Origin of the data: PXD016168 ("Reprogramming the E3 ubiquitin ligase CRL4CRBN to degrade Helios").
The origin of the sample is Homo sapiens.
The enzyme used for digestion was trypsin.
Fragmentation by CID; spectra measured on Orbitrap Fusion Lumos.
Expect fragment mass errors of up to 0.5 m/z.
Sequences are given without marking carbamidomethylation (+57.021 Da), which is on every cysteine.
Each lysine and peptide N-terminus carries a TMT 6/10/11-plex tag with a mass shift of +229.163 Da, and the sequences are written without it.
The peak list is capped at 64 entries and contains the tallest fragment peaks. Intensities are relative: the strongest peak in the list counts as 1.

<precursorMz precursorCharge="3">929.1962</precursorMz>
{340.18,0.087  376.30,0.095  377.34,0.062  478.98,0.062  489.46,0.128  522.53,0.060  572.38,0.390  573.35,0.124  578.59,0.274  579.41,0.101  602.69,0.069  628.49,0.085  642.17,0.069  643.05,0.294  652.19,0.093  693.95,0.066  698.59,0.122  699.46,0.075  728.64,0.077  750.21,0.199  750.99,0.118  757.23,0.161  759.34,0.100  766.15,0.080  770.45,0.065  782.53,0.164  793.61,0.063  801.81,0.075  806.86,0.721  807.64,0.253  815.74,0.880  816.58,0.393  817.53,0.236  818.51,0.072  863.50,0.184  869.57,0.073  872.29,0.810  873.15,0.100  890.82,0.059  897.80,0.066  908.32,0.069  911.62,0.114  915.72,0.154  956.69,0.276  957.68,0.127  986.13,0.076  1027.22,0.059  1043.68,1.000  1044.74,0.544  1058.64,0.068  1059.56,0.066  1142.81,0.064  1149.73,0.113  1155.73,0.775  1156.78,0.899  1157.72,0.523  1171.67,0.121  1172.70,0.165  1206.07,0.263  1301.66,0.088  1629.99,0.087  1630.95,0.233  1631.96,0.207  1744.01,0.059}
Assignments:
376.30,y(1) +K
489.46,y(2) +L
602.69,y(3) +L
956.69,y(6) +PQE
478.98,y(6)^2
1043.68,y(7) +S
522.53,y(7)^2
1156.78,y(8) +I
628.49,y(9)^2 +V
572.38,b(3) +QTL
782.53,b(5) +PI
869.57,b(6) +S
693.95,b(12)^2
766.15,b(14)^2 +SG
1629.99,b(15) +V
815.74,b(15)^2
872.29,b(16)^2 +I
915.72,b(17)^2 +S
728.64,b(13)-H2O^2
757.23,b(14)-H2O^2
573.35,b(3) M+1
957.68,y(6) M+1
1044.74,y(7) M+1
1157.72,y(8) M+1
Interpretation: QTLPISGSQTGSSGVISPQELLK [0.99]
PTMs: only the fixed ones | Backbone bonds with an ion: 11 of 22 | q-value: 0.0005 | Protein: mRNA-decapping enzyme 1B (DCP1B, Q8IZD4) | Residues: 432-454 | Species: Homo sapiens | Measured neutral mass: 2784.567 Da | Order not fixed by the main ion series: Q1-L3, P4-I5, G7-S12, S13-G14, P18-E20